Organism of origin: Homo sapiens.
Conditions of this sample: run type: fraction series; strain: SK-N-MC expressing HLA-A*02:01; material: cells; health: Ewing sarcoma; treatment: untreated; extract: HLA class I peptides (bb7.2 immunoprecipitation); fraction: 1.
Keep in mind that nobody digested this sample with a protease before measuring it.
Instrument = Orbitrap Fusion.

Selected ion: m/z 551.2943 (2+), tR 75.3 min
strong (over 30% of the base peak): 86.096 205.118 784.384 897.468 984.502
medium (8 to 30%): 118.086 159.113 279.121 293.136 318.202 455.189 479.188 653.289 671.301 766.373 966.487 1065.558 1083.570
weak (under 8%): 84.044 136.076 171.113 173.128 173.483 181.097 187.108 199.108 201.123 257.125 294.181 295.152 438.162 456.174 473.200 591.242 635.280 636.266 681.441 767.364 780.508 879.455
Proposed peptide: QQTDPTLLSV
Match confidence: secure
Molecular formula: C47H80N12O18; Calculated monoisotopic mass: 1100.5714 Da; Share of listed intensity explained: 81%; Cleavages seen: 6 of 9; From protein: Signal recognition particle receptor subunit beta (SRPRB, Q9Y5M8); Species: Homo sapiens; Measured neutral mass: 1100.574 Da; Residues the ladder does not order: T3-D4, P5-T6
Peak annotations:
imm. Q-NH3: 84.044
imm. L/I: 86.096
y1: 118.086
int(PT-CO): 171.113
int(LS-CO): 173.128
int(PT-H2O): 181.097
y2-H2O: 187.108
int(PT): 199.108
int(LS): 201.123
y2: 205.118
b2: 257.125
y3: 318.202
b4-H2O: 455.189
b4-NH3: 456.174
b4: 473.200
b6-H2O: 653.289
b6: 671.301
b7-H2O: 766.373
b7-NH3: 767.364
b7: 784.384
b8-H2O: 879.455
b8: 897.468
b9-H2O: 966.487
b9: 984.502